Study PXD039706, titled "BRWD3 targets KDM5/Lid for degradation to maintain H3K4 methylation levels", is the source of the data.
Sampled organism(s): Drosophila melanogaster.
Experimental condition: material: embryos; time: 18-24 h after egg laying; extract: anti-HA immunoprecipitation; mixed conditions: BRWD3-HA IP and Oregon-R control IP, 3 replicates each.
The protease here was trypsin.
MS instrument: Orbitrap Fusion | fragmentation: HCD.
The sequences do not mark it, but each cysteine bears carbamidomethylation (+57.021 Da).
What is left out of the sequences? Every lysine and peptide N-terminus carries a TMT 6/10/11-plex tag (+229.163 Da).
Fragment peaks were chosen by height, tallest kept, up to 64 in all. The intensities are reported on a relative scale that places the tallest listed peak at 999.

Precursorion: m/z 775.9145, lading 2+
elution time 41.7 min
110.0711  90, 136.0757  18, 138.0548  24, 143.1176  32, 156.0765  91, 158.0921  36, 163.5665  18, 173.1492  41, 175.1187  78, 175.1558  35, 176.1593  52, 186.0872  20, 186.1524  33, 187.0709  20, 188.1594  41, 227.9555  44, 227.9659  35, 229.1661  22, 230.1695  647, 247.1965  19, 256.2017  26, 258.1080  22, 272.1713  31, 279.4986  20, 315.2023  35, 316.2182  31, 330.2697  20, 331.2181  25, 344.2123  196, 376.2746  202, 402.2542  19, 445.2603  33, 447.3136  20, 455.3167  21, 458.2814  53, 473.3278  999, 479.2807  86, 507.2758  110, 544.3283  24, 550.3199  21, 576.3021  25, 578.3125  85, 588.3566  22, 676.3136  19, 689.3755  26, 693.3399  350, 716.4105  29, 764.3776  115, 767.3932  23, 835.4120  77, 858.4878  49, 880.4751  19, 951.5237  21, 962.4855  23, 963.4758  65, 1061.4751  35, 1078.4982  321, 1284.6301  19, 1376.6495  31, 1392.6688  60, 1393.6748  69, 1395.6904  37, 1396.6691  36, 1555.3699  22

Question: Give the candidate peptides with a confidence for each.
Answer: NYADAAQDPK
Match confidence: firm

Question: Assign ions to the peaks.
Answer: 376.27 -> y1, 473.33 -> y2, 588.36 -> y3, 716.41 -> y4, 858.49 -> y6, 344.21 -> b1, 507.28 -> b2, 578.31 -> b3, 693.34 -> b4, 764.38 -> b5, 835.41 -> b6, 963.48 -> b7, 1078.50 -> b8, 455.32 -> y2-H2O, 676.31 -> b4-NH3, 1061.48 -> b8-NH3, 316.22 -> a1, 479.28 -> a2, 550.32 -> a3, 767.39 -> prec-NH3^2+, 187.07 -> AD internal, 258.11 -> ADA internal, 136.08 -> imm Y, 230.17 -> tag ion

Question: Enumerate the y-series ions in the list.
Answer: y1, y2, y3, y4 and y6.